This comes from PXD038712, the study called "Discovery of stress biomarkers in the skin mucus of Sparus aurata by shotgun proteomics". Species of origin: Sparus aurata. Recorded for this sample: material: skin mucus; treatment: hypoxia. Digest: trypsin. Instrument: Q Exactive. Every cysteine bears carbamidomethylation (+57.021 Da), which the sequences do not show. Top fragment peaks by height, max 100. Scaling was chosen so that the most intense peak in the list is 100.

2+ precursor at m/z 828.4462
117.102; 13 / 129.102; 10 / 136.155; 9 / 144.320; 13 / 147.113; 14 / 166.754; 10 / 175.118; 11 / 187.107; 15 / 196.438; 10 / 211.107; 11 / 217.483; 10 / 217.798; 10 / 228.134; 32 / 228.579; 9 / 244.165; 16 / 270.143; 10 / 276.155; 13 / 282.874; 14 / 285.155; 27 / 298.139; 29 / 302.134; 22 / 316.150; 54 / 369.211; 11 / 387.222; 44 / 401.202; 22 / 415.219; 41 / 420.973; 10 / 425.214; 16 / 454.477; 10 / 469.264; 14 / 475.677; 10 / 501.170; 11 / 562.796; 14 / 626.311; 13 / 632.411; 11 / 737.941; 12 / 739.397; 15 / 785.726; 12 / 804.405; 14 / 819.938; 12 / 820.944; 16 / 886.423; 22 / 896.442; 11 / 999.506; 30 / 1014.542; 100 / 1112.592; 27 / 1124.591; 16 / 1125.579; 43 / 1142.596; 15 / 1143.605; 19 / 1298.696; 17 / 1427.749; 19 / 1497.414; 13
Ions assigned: 147.113 y1, 276.155 y2, 804.405 y7, 1014.542 y9, 1142.596 y10, 316.150 b3, 415.219 b4, 739.397 b7, 129.102 y1-H2O, 1124.591 y10-H2O, 1125.579 y10-NH3, 562.796 y10-H2O²⁺, 298.139 b3-H2O, 387.222 a4, 819.938 prec-NH3²⁺, 302.134 internal-SDV, 401.202 internal-SDVV, 626.311 internal-PLSEAQ, 1143.605 y10 isotope
Candidate: LSDVVQPLSEAQIEK
ID confidence: high, 99%
Mods: none | Intensity explained: 51% | Backbone bonds with an ion: 8 of 14 | Protein match: Symplekin scaffold protein (SYMPK, A0A671V4Z1) | Species: Sparus aurata | Measured neutral mass: 1654.878 Da | Order not shown by the fragments: L1-D3, S9-I13